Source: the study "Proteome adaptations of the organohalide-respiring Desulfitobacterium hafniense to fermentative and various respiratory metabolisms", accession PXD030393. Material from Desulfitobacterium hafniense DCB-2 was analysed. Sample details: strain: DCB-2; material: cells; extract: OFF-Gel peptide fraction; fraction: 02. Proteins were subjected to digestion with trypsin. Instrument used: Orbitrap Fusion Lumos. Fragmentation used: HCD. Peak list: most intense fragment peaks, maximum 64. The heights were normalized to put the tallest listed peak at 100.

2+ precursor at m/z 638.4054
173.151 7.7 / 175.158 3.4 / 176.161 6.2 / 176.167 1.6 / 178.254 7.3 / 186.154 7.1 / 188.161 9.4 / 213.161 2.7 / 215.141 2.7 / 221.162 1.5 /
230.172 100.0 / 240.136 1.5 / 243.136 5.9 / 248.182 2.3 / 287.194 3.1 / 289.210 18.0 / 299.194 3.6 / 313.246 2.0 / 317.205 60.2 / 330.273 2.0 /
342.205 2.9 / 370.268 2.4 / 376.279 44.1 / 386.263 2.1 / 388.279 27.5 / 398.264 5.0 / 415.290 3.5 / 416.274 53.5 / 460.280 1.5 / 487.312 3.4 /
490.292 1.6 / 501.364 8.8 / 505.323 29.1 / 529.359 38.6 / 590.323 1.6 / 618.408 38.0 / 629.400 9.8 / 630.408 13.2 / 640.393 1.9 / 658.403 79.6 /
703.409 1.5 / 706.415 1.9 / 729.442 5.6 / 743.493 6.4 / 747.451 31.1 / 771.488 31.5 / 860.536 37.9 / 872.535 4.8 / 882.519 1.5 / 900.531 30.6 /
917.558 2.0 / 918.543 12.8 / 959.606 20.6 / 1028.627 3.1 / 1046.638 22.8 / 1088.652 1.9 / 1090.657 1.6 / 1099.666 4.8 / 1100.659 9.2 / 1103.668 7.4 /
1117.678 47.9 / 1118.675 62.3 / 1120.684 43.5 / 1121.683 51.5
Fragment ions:
internal-VL	213.16
internal-LE-CO	215.14
intact tag	230.17
internal-LE	243.14
a1	289.21
b1	317.21
internal-VLE	342.21
y1	376.28
a2	388.28
b2-H2O	398.26
b2	416.27
y2-H2O	487.31
a3	501.36
y2	505.32
b3	529.36
y3	618.41
prec-H2O^2+	629.40
a4	630.41
b4-H2O	640.39
b4	658.40
y4-H2O	729.44
a5	743.49
y4	747.45
b5	771.49
y5	860.54
a6	872.54
b6-H2O	882.52
b6	900.53
y6	959.61
Proposed sequence: (+229.16)-SVLELEK(+229.16), probability 99%
Modifications: a TMT 6/10/11-plex tag on the N-terminus and a TMT 6/10/11-plex tag on K7
Molecular formula: C52[13C]8H104N10[15N]2O17
Monoisotopic mass: 1274.7851 Da
Precursor mass error: +8.7 ppm
Intensity explained: 67%
Cleavages seen: 6 of 6
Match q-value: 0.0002
Taxon: Desulfitobacterium hafniense
Neutral mass: 1274.796 Da